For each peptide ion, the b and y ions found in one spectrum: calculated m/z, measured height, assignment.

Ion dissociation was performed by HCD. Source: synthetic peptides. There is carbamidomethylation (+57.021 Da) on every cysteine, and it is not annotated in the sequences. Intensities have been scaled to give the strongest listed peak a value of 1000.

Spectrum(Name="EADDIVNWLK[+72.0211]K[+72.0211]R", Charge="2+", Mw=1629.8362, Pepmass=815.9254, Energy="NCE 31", peaks=[(175.119,303,"y1"),(201.087,104,"b2"),(316.114,103,"b3"),(375.235,294,"y2"),(431.141,397,"b4"),(494.782,7,"y6^2+"),(544.225,205,"b5"),(544.317,5,"y7^2+"),(575.351,482,"y3"),(600.859,1,"y8^2+"),(643.293,46,"b6"),(688.435,485,"y4"),(757.336,18,"b7"),(874.515,414,"y5"),(943.416,28,"b8"),(988.557,1000,"y6"),(1056.500,13,"b9"),(1087.626,805,"y7"),(1200.710,98,"y8"),(1256.616,1,"b10"),(1315.737,67,"y9"),(1430.764,64,"y10"),(1456.732,1,"b11"),(1501.801,1,"y11")])

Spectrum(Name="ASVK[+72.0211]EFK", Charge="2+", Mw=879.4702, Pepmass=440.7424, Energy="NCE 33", peaks=[(147.113,618,"y1"),(159.076,794,"b2"),(258.145,586,"b3"),(294.181,68,"y2"),(312.174,24,"y4^2+"),(361.708,18,"y5^2+"),(623.340,83,"y4"),(722.408,1000,"y5"),(809.440,40,"y6")])

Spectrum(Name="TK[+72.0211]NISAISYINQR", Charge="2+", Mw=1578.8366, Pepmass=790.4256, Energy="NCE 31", peaks=[(175.119,361,"y1"),(302.171,752,"b2"),(303.178,119,"y2"),(416.214,782,"b3"),(417.220,293,"y3"),(447.246,6,"y7^2+"),(525.777,8,"b9^2+"),(529.298,192,"b4"),(530.305,184,"y4"),(582.319,6,"b10^2+"),(616.330,31,"b5"),(687.367,32,"b6"),(693.368,104,"y5"),(703.370,6,"b12^2+"),(739.902,4,"y12^2+"),(780.400,501,"y6"),(800.451,28,"b7"),(887.483,2,"b8"),(893.484,358,"y7"),(964.521,398,"y8"),(1050.547,12,"b9"),(1051.553,1000,"y9"),(1163.631,2,"b10"),(1164.637,258,"y10"),(1277.674,1,"b11"),(1278.680,630,"y11"),(1478.796,5,"y12")])

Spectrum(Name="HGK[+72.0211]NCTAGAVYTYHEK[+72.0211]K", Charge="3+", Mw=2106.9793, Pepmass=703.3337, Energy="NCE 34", peaks=[(147.113,163,"y1"),(195.088,86,"b2"),(255.127,94,"b4^2+"),(307.169,47,"y4^2+"),(347.229,310,"y2"),(385.666,701,"b6^2+"),(388.701,31,"y5^2+"),(395.204,46,"b3"),(439.224,85,"y6^2+"),(449.695,69,"b8^2+"),(476.271,205,"y3"),(509.247,288,"b4"),(520.756,171,"y7^2+"),(570.290,67,"y8^2+"),(605.809,37,"y9^2+"),(613.330,444,"y4"),(720.362,49,"y12^2+"),(776.394,304,"y5"),(877.441,604,"y6"),(898.384,110,"b8"),(969.421,39,"b9"),(1040.505,1000,"y7"),(1139.573,297,"y8"),(1210.610,94,"y9"),(1267.632,261,"y10"),(1338.669,114,"y11")])